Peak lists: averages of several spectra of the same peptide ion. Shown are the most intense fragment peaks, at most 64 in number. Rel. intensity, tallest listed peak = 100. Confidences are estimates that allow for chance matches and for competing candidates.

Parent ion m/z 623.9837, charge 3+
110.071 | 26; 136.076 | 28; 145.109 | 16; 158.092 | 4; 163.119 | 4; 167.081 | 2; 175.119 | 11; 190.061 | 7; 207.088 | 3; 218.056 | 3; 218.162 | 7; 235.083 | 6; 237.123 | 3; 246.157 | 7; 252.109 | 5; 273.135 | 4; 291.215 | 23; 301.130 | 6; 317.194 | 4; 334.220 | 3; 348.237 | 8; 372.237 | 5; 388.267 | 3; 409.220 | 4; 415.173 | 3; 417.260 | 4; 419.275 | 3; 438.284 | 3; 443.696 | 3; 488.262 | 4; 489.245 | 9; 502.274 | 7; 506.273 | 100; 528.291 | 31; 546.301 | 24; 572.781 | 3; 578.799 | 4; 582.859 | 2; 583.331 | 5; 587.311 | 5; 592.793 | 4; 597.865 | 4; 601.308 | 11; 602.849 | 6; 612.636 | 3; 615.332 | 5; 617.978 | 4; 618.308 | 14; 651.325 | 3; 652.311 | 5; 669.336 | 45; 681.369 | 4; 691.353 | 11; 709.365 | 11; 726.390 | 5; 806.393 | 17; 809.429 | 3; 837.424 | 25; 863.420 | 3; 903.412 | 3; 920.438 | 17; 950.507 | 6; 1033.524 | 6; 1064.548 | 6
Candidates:
- (itraq4)-TAQTYQINHYPSFR (high)
Calculated mass: 1868.9291 Da
Explained intensity: 79%
Bonds covered: 11 of 13
Order not fixed by the main ion series: Q3-T4, S12-F13
Fragment ions: y1 (175.119), y3 (409.220), y4 (506.273), y5 (669.336), y6 (806.393), y7 (920.438), y8 (1033.524), b1 (246.157), b2 (317.194), b4 (546.301), b5 (709.365), b6 (837.424), b7 (950.507), b8 (1064.548), b9^2 (601.308), y1-17 (158.092), y4-18 (488.262), y4-17 (489.245), y5-18 (651.325), y5-17 (652.311), y7-17 (903.412), y9-17^2 (572.781), b4-18 (528.291), b5-18 (691.353), b9-17^2 (592.793), a1 (218.162), a3 (417.260), a5 (681.369), a6 (809.429), precursor-18^3 (617.978), precursor-17^3 (618.308), internal-NH (252.109), internal-HY-28 (273.135), internal-HY (301.130), internal-NHY (415.173), immonium H (110.071), immonium Y (136.076), cleaved tag (145.109)

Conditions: Organism of origin: Plasmodium falciparum. MS2 fragmentation method: HCD.